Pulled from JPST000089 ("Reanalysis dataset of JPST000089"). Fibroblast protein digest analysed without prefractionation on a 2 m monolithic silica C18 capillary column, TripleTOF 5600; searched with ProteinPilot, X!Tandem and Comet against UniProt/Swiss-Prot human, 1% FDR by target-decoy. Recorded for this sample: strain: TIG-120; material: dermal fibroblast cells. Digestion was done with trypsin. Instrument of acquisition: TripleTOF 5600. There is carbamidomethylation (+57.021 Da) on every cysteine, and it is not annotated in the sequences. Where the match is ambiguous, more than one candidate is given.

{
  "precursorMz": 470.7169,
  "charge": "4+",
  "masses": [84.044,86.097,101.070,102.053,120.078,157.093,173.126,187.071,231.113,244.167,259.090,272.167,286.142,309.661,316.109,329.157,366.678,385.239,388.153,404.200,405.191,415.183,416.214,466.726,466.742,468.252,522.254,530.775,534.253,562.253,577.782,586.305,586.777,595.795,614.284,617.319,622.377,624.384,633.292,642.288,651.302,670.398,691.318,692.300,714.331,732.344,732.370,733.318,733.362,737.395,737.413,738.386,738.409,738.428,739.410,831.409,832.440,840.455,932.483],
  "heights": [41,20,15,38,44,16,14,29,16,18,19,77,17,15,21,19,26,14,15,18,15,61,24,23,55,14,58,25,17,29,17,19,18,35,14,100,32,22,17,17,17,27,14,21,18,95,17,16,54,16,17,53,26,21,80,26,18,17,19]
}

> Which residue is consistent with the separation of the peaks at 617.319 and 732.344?
A gap of 115.025 fits aspartate (D), residue mass 115.027.

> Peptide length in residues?
16 amino acid residues.

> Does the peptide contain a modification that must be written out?
None to report.

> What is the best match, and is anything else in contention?
* VGEEFEEQTVDGRPCK (confidence 0.99)

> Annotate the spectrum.
84.044 imm. E-H2O
120.078 imm. F
286.142 b3
329.157 internal DGR
366.678 y6++
404.200 y3
415.183 b4
416.214 y7++
466.742 y8++
522.254 y9-NH3++
562.253 b5
586.777 y10-NH3++
617.319 y5
651.302 y11-NH3++
714.331 y6-H2O
732.344 y6
831.409 y7

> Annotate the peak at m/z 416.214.
The identity of the m/z 416.214 peak is y7++: the last 7 residues (VDGRPCK), charge 2+.

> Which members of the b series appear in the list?
b3, b4 and b5.

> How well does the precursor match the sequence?
Expected m/z 470.7177; deviation -1.8 ppm.

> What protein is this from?
Cellular retinoic acid-binding protein 2 (CRABP2, P29373), residues 68 to 83.